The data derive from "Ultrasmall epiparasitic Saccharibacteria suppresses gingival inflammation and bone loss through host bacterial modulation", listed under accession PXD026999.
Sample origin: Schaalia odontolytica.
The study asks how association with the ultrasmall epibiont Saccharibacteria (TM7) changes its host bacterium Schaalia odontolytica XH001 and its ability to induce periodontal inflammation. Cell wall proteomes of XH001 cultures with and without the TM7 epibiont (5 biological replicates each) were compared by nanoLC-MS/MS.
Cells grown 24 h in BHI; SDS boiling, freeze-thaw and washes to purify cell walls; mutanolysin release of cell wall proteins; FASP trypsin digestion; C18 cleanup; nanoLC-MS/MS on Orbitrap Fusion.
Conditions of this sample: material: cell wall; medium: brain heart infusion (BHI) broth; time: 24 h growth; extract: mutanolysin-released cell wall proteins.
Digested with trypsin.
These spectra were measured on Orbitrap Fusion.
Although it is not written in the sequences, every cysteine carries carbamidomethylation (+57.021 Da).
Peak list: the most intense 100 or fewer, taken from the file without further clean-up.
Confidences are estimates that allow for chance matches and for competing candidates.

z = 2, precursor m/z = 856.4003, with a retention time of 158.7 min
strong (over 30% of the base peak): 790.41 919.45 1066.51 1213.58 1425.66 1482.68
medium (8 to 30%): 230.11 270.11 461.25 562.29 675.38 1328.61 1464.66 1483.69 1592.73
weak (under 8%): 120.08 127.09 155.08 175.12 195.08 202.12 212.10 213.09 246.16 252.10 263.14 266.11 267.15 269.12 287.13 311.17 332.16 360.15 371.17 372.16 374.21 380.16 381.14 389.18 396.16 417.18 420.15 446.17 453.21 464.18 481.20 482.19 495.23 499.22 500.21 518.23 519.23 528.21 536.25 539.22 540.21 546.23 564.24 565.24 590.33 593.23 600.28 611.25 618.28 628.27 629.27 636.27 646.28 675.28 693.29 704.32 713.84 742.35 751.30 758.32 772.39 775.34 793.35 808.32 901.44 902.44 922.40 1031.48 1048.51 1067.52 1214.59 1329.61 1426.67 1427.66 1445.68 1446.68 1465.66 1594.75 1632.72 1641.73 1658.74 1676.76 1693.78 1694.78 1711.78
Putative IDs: {"TQGPDFFEDLTSQAR": 0.99}
PTMs: none; Chemical formula: C74H110N20O27; Calculated mass: 1710.7849 Da; Mass error: +0.7 ppm; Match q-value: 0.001; Order not shown by the fragments: T1-Q2
Fragment matches: 120.08 is immonium F, 127.09 is int(GP-CO), 155.08 is int(GP), 175.12 is y1, 202.12 is a2, 212.10 is b2-H2O, 213.09 is b2-NH3, 230.11 is b2, 246.16 is y2, 269.12 is b3-H2O, 270.11 is b3-NH3, 287.13 is b3, 360.15 is int(PDF), 374.21 is y3, 417.18 is int(GPDF), 461.25 is y4, 481.20 is b5-H2O, 499.22 is b5, 562.29 is y5, 618.28 is a6, 628.27 is b6-H2O, 629.27 is b6-H2O isotope, 636.27 is int(PDFFE), 646.28 is b6, 675.38 is y6, 751.30 is int(PDFFED), 775.34 is b7-H2O, 790.41 is y7, 793.35 is b7, 901.44 is y8-H2O, 919.45 is y8, 1048.51 is y9-H2O, 1066.51 is y9, 1067.52 is y9 isotope, 1213.58 is y10, 1214.59 is y10 isotope, 1328.61 is y11, 1329.61 is y11 isotope, 1425.66 is y12, 1426.67 is y12 isotope, 1427.66 is y12 2nd isotope, 1464.66 is y13-H2O, 1465.66 is y13-H2O isotope, 1482.68 is y13, 1483.69 is y13 isotope, 1592.73 is y14-H2O, 1711.78 is precursor